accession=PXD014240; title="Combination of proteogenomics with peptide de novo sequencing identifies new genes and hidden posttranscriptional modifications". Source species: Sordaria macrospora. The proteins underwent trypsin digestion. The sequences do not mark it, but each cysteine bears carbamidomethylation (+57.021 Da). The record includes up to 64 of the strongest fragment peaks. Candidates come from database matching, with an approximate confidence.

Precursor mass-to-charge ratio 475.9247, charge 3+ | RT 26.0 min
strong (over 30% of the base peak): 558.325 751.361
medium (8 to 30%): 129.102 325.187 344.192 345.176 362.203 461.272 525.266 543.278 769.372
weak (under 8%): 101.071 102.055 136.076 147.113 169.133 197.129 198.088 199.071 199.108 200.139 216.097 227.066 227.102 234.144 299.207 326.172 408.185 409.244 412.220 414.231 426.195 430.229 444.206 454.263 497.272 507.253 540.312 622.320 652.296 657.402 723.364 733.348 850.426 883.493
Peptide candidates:
1. EDAKVPEVPVQSK | 99%
Chemical formula: C62H104N16O22; Calculated monoisotopic mass: 1424.7511 Da; Mass error: +0.8 ppm; Protein: Uncharacterized protein (SMACR_03978, A0A8S9A0S3); Taxon: Sordaria macrospora; Measured neutral mass: 1424.752 Da
Peak annotations: 147.11 [y1+], 234.14 [y2+], 362.20 [y3+], 461.27 [y4+], 558.33 [y5+], 883.49 [y8+], 444.21 [b4+], 543.28 [b5+], 769.37 [b7+], 129.10 [y1-H2O+], 344.19 [y3-H2O+], 345.18 [y3-NH3+], 540.31 [y5-H2O+], 227.07 [b2-H2O+], 426.20 [b4-H2O+], 525.27 [b5-H2O+], 622.32 [b6-H2O+], 751.36 [b7-H2O+], 850.43 [b8-H2O+], 102.06 [a1+], 169.13 [internal-VP-CO], 197.13 [internal-VP], 198.09 [internal-QS-H2O], 199.11 [internal-PE-CO], 200.14 [internal-AK], 216.10 [internal-QS], 227.10 [internal-PE], 299.21 [internal-AKV], 325.19 [internal-PVQ], 326.17 [internal-VPE], 412.22 [internal-PVQS], 414.23 [internal-DAKV], 454.26 [internal-KVPE], 101.07 [immonium Q]